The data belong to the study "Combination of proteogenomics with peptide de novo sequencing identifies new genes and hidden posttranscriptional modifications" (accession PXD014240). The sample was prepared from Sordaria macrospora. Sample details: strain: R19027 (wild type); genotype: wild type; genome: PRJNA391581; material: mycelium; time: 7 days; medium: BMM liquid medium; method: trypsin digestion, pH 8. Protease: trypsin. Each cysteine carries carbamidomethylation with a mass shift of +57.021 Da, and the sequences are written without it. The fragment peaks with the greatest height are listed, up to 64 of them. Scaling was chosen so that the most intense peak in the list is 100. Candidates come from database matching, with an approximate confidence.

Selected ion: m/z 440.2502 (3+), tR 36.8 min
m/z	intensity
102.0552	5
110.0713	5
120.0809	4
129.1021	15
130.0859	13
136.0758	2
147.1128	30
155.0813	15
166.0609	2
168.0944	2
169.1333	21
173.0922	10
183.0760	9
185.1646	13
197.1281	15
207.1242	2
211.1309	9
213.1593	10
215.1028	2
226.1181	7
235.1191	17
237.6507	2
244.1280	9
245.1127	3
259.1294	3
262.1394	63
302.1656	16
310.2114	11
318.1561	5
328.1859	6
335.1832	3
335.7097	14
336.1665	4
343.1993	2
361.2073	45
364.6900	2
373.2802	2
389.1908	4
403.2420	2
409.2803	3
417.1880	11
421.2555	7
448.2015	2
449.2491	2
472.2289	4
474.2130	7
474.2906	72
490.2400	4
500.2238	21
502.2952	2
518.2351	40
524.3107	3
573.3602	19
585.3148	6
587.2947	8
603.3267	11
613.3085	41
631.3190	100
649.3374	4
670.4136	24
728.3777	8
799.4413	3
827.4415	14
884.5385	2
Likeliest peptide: EAPHTLPVIVDK
Confidence: 99%
Close rivals: none found
Monoisotopic mass: 1317.7293 Da | Error: -0.4 ppm | Matched intensity: 77% | Cleavages seen: 7 of 11 | Protein's organism: Sordaria macrospora | Observed mass: 1317.729 Da
Fragment annotation:
102.0552	5	a1
110.0713	5	Imm-H
120.0809	4	n/a
129.1021	15	y1-H2O
130.0859	13	y1-NH3
136.0758	2	n/a
147.1128	30	y1
155.0813	15	n/a
166.0609	2	n/a
168.0944	2	n/a
169.1333	21	PV-CO internal
173.0922	10	a2
183.0760	9	b2-H2O
185.1646	13	VI-CO internal
197.1281	15	PV internal
207.1242	2	PH-CO internal
211.1309	9	n/a
213.1593	10	VI internal
215.1028	2	VD internal
226.1181	7	n/a
235.1191	17	PH internal
237.6507	2	y4^2
244.1280	9	y2-H2O
245.1127	3	y2-NH3
259.1294	3	n/a
262.1394	63	y2
302.1656	16	n/a
310.2114	11	LPV internal
318.1561	5	PHT-H2O internal
328.1859	6	IVD internal
335.1832	3	n/a
335.7097	14	y6^2
336.1665	4	PHT internal
343.1993	2	y3-H2O
361.2073	45	y3
364.6900	2	b7-H2O^2
373.2802	2	n/a
389.1908	4	n/a
403.2420	2	n/a
409.2803	3	PVIV internal
417.1880	11	b4-H2O
421.2555	7	n/a
448.2015	2	n/a
449.2491	2	PHTL internal
472.2289	4	n/a
474.2130	7	n/a
474.2906	72	y4
490.2400	4	n/a
500.2238	21	n/a
502.2952	2	y9-H2O^2
518.2351	40	b5-H2O
524.3107	3	PVIVD internal
573.3602	19	y5
585.3148	6	n/a
587.2947	8	n/a
603.3267	11	n/a
613.3085	41	n/a
631.3190	100	b6-H2O
649.3374	4	n/a
670.4136	24	y6
728.3777	8	b7-H2O
799.4413	3	n/a
827.4415	14	b8-H2O
884.5385	2	y8